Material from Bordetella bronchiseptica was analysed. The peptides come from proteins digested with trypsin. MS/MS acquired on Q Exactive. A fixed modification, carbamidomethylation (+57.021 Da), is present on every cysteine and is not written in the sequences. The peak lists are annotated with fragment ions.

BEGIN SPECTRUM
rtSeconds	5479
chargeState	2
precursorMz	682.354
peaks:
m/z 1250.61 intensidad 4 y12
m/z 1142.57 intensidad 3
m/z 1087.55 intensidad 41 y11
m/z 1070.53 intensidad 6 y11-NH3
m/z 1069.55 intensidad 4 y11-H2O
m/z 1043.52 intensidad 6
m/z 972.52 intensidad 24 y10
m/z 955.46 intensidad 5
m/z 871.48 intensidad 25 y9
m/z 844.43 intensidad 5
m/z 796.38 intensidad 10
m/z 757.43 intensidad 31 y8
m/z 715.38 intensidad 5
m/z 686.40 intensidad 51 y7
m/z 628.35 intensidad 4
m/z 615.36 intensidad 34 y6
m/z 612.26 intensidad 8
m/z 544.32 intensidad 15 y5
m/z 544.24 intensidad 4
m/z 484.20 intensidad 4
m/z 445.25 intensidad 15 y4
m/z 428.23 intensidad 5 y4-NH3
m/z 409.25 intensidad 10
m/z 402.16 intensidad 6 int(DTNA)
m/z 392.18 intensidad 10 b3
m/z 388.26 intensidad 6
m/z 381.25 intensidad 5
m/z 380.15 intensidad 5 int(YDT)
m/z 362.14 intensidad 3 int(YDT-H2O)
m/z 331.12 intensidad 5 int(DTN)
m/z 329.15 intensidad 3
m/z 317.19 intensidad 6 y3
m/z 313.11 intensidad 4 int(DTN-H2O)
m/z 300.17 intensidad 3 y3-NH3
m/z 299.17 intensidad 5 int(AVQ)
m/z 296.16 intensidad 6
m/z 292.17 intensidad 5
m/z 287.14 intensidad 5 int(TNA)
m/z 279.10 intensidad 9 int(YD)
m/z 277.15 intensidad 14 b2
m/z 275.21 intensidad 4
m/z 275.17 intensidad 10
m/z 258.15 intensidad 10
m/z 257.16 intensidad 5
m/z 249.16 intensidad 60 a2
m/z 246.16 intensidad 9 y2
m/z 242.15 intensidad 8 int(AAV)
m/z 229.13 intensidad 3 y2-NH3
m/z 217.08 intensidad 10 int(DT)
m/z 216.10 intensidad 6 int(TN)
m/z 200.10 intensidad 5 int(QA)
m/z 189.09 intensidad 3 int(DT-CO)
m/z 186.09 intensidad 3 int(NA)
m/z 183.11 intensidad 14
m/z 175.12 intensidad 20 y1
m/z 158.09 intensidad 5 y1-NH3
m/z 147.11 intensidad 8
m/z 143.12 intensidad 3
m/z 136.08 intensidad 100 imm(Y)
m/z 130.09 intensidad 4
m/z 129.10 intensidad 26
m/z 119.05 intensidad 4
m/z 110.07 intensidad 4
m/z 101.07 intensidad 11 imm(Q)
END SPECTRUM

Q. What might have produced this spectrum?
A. LYDTNAAAVQAAR
ID confidence: 0.99

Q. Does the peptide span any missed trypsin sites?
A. The peptide contains none.

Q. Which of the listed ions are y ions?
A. y1, y2, y3, y4, y5, y6, y7, y8, y9, y10, y11 and y12.

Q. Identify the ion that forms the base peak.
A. m/z 136.08 is due to imm(Y), that is, the immonium ion of tyrosine.

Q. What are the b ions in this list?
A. b2 and b3.